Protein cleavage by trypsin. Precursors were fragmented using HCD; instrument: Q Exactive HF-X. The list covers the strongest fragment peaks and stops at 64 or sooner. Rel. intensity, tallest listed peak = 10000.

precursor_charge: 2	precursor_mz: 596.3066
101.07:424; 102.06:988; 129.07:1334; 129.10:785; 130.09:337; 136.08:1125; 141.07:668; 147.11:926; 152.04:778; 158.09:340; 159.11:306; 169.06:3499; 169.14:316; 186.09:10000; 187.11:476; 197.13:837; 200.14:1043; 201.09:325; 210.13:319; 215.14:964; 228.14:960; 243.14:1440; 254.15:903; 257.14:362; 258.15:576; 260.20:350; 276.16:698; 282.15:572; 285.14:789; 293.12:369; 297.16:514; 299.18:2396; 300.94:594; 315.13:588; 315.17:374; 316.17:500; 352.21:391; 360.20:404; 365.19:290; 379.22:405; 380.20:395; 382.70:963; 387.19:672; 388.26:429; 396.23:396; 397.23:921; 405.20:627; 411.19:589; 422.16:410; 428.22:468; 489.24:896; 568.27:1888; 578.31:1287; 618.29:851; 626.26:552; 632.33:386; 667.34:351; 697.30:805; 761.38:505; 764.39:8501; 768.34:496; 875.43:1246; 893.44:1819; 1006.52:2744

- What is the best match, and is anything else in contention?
  1) GQLEPVYEEK	high, 99%

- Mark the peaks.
  147.11  y1
276.16  y2
405.20  y3
568.27  y4
667.34  y5
764.39  y6
382.70  y6 2+
893.44  y7
1006.52  y8
186.09  b2
299.18  b3
428.22  b4
129.10  y1-H2O
130.09  y1-NH3
258.15  y2-H2O
387.19  y3-H2O
875.43  y7-H2O
169.06  b2-NH3
282.15  b3-NH3
411.19  b4-NH3
158.09  a2
169.14  int(PV-CO)
197.13  int(PV)
215.14  int(LE-CO)
243.14  int(LE)
293.12  int(YE)
360.20  int(PVY)
422.16  int(YEE)
489.24  int(EPVY)
618.29  int(PVYEE)
101.07  imm(Q)
102.06  imm(E)
136.08  imm(Y)
Probably co-isolated: HFPDEAAEQEDEGAIK/3 at m/z 595.94, with y2 260.20, b2 285.14, y4 388.26, b5 626.26, y6 632.33, b6 697.30, y7 761.38, b7 768.34